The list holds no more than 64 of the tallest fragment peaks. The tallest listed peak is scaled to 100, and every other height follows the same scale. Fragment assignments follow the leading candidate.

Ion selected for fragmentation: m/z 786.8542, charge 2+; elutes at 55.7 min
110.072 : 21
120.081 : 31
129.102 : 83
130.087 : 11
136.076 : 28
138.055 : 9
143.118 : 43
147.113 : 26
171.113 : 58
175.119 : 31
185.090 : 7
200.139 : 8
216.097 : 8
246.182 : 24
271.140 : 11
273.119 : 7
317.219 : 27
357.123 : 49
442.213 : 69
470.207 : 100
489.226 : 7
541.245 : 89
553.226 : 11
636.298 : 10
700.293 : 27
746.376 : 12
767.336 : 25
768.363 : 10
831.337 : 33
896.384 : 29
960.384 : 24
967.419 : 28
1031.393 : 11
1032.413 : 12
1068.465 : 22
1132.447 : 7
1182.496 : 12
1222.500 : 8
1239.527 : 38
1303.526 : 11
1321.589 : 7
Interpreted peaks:
F immonium	120.081
a2	143.118
b2	171.113
y1	175.119
internal VGN	271.140
internal GNT	273.119
y4-64	489.226
y4	553.226
y5-64	636.298
y5	700.293
y6-64	767.336
y6	831.337
y7	960.384
y8-64	967.419
y8	1031.393
y9-64	1068.465
y9	1132.447
y11-64	1239.527
y11	1303.526
Call: AVVGNTAEMFC(+57.02)M(+15.99)AR (prob. 0.99)
Modified residues: carbamidomethylation on C11 and oxidation on M12 | Chemical formula: C64H105N19O21S3 | Calculated monoisotopic mass: 1571.6895 Da | Intensity explained: 40% | Measured neutral mass: 1571.694 Da

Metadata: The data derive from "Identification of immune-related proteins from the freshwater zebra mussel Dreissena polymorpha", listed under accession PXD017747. Material from Dreissena polymorpha was analysed. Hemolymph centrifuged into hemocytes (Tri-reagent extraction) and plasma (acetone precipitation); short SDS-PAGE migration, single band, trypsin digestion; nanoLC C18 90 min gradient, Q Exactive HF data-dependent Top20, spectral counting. The digesting enzyme was trypsin. Data were collected on Q Exactive HF.